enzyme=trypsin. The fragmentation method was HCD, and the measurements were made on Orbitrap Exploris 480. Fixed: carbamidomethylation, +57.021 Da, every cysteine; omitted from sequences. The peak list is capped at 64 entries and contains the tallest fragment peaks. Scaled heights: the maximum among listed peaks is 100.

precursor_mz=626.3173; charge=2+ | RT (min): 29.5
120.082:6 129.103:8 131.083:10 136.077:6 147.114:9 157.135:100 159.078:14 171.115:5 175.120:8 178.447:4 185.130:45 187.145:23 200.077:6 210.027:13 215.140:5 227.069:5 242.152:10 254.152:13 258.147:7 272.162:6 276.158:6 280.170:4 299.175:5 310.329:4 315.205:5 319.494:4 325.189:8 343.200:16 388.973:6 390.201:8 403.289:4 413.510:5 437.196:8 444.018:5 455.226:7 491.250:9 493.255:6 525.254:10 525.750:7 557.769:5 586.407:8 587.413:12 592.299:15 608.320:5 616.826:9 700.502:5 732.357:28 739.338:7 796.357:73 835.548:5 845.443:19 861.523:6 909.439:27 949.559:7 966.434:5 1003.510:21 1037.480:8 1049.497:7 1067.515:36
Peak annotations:
mz,ion
129.103,y1-18
131.083,internal GT-28
147.114,y1
157.135,a2
159.078,internal GT
171.115,internal LG
185.130,b2
187.145,internal TL-28
215.140,internal TL
242.152,b3
254.152,internal LGT-18
258.147,y2-18
272.162,internal LGT
276.158,y2
315.205,a4
325.189,b4-18
343.200,b4
390.201,y3
455.226,y8^2
491.250,y4
525.254,y10-18^2
525.750,y10-17^2
592.299,y5
732.357,y7-64
739.338,y6
796.357,y7
845.443,y8-64
909.439,y8
1003.510,y10-64
1049.497,y10-18
1067.515,y10
Possible identities:
1. ALGTLGM(+15.99)TTNEK (0.99)
Modifications: oxidation on M7; Molecular formula: C51H90N14O20S; Theoretical neutral mass: 1250.6177 Da; Observed mass: 1250.620 Da